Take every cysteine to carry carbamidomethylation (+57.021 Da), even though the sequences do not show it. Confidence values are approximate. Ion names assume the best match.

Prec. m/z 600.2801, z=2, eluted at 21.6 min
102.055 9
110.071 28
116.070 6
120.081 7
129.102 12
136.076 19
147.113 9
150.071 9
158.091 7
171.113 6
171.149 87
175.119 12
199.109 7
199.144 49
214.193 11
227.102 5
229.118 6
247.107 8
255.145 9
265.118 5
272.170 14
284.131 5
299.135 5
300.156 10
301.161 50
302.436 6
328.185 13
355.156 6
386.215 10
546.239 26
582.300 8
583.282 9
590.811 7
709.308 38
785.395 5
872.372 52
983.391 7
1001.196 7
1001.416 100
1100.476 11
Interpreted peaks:
ion	m/z
y1	175.12
y2	272.17
y3	386.22
y4	546.24
y5	709.31
y5^2+	355.16
y6	872.37
y7	1001.42
y8	1100.48
b2	199.14
b3	328.19
y1-NH3	158.09
y2-NH3	255.15
y7-H2O	983.39
a2	171.15
int. VE	229.12
E immonium	102.06
Y immonium	136.08
Peptide candidates:
- VVEYYCNPR	firm
Modified residues: only the fixed ones; Formula: C53H78N14O16S; Calculated monoisotopic mass: 1198.5441 Da; Share of listed intensity explained: 68%; Cleavages seen: 8 of 8; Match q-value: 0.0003; From protein: Complement factor H (CFH, P08603); Specificity: one end was not made by the enzyme

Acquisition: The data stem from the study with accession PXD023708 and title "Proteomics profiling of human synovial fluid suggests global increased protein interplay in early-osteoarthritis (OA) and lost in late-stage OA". This sample is of Homo sapiens origin. Experimental condition: material: synovial fluid; clinical group: knee osteoarthritis. The enzyme used for digestion was trypsin. Instrument = Q Exactive HF-X; fragmentation = HCD.